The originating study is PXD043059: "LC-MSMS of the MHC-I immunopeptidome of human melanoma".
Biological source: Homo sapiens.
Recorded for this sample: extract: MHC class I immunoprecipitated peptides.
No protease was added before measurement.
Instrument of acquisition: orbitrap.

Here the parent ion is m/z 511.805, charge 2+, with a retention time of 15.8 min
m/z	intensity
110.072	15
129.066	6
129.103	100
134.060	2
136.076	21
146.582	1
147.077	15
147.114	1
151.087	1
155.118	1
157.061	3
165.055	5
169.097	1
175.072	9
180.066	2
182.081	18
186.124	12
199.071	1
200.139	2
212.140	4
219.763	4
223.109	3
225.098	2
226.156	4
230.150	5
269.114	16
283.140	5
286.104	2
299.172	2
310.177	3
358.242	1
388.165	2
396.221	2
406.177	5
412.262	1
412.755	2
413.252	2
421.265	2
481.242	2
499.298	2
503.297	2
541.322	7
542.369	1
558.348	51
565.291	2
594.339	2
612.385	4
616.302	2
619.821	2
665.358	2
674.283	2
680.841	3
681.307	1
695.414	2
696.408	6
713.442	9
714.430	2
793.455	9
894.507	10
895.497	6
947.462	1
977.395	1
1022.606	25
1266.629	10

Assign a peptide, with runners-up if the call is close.
KTKAINGKY 0.99

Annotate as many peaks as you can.
imm Y at 136.076; y1 at 182.081; b2-H2O at 212.140; b2 at 230.150; internal-AIN at 299.172; y2 at 310.177; b3 at 358.242; b4-NH3 at 412.262; b8-NH3^2+ at 412.755; internal-INGK at 413.252; b8^2+ at 421.265; y4 at 481.242; precursor-NH3^2+ at 503.297; b5 at 542.369; y6 at 665.358; b7-H2O at 695.414; b7-NH3 at 696.408; b7 at 713.442; y7 at 793.455; y8 at 894.507; precursor at 1022.606

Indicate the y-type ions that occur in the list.
y1, y2, y4, y6, y7 and y8.

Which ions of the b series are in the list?
b2, b3, b5, b7 and b8.

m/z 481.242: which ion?
m/z 481.242 corresponds to y4, i.e. the last 4 residues (NGKY), charge 1+.